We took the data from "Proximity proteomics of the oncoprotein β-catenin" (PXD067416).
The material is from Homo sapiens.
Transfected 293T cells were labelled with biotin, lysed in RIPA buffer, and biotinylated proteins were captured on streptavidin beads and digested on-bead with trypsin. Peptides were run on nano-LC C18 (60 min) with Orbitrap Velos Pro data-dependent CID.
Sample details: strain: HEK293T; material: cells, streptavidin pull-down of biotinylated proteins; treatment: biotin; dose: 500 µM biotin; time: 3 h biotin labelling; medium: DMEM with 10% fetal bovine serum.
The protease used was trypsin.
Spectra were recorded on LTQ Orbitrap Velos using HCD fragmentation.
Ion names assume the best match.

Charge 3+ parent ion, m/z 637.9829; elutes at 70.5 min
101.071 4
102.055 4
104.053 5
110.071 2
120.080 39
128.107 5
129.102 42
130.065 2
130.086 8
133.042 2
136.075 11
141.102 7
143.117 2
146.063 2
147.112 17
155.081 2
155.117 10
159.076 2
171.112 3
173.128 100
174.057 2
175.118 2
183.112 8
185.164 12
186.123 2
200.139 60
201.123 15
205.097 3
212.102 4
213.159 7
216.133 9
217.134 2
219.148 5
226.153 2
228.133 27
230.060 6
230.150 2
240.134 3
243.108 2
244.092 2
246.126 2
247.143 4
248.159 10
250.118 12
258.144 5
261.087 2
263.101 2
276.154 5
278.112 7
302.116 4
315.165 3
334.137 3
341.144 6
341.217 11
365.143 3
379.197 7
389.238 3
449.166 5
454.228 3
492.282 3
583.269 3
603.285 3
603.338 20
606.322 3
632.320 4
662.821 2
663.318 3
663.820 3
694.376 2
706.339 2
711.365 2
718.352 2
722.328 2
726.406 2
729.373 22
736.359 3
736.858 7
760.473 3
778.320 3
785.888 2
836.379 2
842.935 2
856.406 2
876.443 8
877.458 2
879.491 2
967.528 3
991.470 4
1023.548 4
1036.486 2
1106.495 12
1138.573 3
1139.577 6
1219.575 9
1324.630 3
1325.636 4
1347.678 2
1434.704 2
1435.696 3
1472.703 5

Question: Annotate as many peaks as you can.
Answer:
* 147.11 = y1 +K
* 276.15 = y2 +E
* 389.24 = y3 +L
* 632.32 = y5 +NE
* 729.37 = y6 +P
* 876.44 = y7 +F
* 991.47 = y8 +D
* 1106.50 = y9 +D
* 1219.58 = y10 +I
* 1347.68 = y11 +K
* 1434.70 = y12 +S
* 856.41 = y14++ +NY
* 201.12 = b2 +SI
* 315.17 = b3 +N
* 1036.49 = b9
* 129.10 = y1-H2O
* 130.09 = y1-NH3
* 258.14 = y2-H2O
* 711.37 = y6-H2O
* 183.11 = b2-H2O
* 173.13 = a2
* 341.14 = internal PNE
* 365.14 = internal NYS
* 454.23 = internal PNEL
* 583.27 = internal PNELE
* 102.06 = imm(E)
* 120.08 = imm(F)
* 136.08 = imm(Y)
* 1435.70 = y12 13C

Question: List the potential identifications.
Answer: {"SINYSKIDDFPNELEK": "near certain"}
Probably co-isolated: NILVFGEDGSGKTTLMTK (3+, m/z 637.67): b2 228.13, y2 248.16, b3 341.22, y3 379.20, y4 492.28, y6 694.38, y8 879.49, y10 1023.55, y11 1138.57, y13 1324.63